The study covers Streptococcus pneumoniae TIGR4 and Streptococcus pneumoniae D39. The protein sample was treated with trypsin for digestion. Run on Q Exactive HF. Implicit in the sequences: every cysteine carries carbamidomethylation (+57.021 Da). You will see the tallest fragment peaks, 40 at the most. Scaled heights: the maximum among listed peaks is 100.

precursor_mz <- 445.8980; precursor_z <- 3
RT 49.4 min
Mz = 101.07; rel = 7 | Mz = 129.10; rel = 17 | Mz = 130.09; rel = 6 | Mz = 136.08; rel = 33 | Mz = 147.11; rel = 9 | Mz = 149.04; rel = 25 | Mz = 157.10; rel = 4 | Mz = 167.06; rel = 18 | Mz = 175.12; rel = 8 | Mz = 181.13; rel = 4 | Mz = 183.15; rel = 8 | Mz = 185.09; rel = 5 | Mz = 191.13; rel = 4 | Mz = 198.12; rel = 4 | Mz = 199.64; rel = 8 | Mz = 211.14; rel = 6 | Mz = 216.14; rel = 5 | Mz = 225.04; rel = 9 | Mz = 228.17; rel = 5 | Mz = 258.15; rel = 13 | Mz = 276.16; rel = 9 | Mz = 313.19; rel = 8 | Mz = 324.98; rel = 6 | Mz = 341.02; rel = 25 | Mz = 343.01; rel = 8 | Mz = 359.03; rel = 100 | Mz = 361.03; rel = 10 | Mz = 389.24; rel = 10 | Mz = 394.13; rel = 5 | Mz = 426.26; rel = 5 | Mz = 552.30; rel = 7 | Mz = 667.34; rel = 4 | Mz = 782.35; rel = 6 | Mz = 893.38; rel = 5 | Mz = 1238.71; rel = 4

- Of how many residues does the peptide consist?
  11 residues long.

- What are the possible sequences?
  KSPIQDDYIEK, probability 99%

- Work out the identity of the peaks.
  101.07,immonium Q
129.10,y(1)-H2O
130.09,y(1)-NH3
136.08,immonium Y
147.11,y(1)
157.10,b(3)²⁺
198.12,b(2)-H2O
216.14,b(2)
258.15,y(2)-H2O
276.16,y(2)
313.19,b(3)
389.24,y(3)
394.13,internal-DDY
426.26,b(4)
552.30,y(4)
667.34,y(5)
782.35,y(6)
893.38,y(7)-NH3

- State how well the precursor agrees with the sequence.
  We calculate m/z 445.8979, so the error is +0.3 ppm.

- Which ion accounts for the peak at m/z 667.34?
  m/z 667.34 is labelled y(5), which refers to the last 5 residues (DYIEK), charge 1+.

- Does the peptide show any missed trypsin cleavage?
  1 skipped, after K1.

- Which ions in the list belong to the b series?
  b2, b3 and b4.